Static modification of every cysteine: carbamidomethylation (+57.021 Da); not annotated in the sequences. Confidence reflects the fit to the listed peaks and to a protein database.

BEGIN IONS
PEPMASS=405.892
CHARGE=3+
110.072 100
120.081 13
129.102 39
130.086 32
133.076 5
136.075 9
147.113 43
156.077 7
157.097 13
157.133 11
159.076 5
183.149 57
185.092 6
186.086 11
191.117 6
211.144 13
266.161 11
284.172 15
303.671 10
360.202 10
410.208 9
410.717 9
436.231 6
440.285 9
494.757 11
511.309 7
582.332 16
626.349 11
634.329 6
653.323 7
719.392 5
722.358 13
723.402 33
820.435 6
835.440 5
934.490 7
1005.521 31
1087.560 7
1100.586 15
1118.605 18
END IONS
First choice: PLANTHANIHK
Estimated confidence: 0.99
Monoisotopic mass: 1214.6520 Da; Explained intensity: 71%; Bond coverage: 9 of 10; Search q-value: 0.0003; Species: Danio rerio; Precursor neutral mass: 1214.654 Da
Labelled peaks:
- y1, 147.113
- y2, 284.172
- y5, 582.332
- y6, 719.392
- y6++, 360.202
- y7, 820.435
- y8, 934.490
- y9, 1005.521
- y10, 1118.605
- b2, 211.144
- b6, 634.329
- b8++, 410.208
- y1-H2O, 129.102
- y1-NH3, 130.086
- y2-H2O, 266.161
- y9-NH3++, 494.757
- y10-H2O, 1100.586
- a2, 183.149
- int(AN), 186.086
- int(HANI), 436.231
- imm(H), 110.072

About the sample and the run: Material from Danio rerio was analysed. The sample: material: larval heads. Digestion protease: trypsin. MS/MS acquired on Q Exactive. Fragment peaks have been charge-reduced to 1+ wherever their charge could be determined.